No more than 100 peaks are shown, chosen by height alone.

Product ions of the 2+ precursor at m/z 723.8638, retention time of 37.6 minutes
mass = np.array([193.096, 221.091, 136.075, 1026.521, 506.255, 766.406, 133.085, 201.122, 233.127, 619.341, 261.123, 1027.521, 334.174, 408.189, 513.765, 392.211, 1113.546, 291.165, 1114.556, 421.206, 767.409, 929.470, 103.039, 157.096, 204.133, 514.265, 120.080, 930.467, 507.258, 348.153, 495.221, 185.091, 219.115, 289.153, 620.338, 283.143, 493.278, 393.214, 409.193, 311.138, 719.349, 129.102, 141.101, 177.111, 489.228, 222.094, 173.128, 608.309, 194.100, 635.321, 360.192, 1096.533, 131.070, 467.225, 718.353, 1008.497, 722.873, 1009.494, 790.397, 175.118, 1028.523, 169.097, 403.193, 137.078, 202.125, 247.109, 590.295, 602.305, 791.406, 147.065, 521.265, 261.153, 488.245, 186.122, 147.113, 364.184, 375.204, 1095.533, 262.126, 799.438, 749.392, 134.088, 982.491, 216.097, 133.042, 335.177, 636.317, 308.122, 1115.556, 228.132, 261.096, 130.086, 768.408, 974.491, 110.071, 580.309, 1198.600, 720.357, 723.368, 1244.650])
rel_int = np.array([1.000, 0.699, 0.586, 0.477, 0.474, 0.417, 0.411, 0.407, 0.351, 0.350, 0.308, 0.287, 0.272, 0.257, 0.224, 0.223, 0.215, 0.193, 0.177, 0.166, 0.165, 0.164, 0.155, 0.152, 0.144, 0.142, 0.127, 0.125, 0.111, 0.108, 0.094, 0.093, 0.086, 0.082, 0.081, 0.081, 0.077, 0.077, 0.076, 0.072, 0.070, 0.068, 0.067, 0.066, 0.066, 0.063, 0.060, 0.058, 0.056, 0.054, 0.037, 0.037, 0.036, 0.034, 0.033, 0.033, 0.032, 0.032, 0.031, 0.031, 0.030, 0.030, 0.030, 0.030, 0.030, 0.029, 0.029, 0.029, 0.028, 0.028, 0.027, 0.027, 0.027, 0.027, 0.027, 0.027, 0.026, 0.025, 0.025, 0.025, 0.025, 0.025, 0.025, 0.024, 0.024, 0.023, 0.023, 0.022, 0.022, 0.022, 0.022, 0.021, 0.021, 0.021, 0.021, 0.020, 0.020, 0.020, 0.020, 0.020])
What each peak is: y2 +KG (204.13), y3 +S (291.17), y4 +T (392.21), y5 +N (506.26), y6 +I (619.34), y7 +F (766.41), y8 +Y (929.47), y9 +P (1026.52), y9^2 (513.77), y10 +S (1113.55), b2 +GY (221.09), b3 +I (334.17), b4 +S (421.21), y2-H2O (186.12), y5-H2O (488.25), y5-NH3 (489.23), y6-NH3 (602.31), y10-H2O (1095.53), y10-NH3 (1096.53), b4-H2O (403.19), a2 (193.10), a4 (393.21), int. SP-CO (157.10), int. IS-CO (173.13), int. SP (185.09), int. IS (201.12), int. NT (216.10), int. IN (228.13), int. PY-CO (233.13), int. PY (261.12), int. YF-CO (283.14), int. YF (311.14), int. SPY (348.15), int. YIS (364.18), int. PYF (408.19), int. SPYF (495.22), int. PYFIN (635.32), Imm-F (120.08), Imm-Y (136.08), Imm-Y 13C (137.08), a2 13C (194.10), int. IS 13C (202.13), b2 13C (222.09), int. PY 13C (262.13), b3 13C (335.18), int. PYF 13C (409.19), y5 13C (507.26), y9^2 13C (514.27), y7 13C (767.41), y7 13C2 (768.41), y8 13C (930.47), y9 13C (1027.52), y9 13C2 (1028.52), y10 13C (1114.56), y10 13C2 (1115.56)
Peptide: GYISPYFINTSKG
Estimated probability: 99%
PTMs: none; Chemical formula: C68H99N15O20; Theoretical neutral mass: 1445.7191 Da; Precursor mass error: -4.2 ppm

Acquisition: The sample comes from Homo sapiens. The sample: run type: fraction series; strain: HCCLM3; material: cells; health: hepatocellular carcinoma; method: Q Exactive, data-dependent LC-MS/MS. Fragmentation mode: HCD.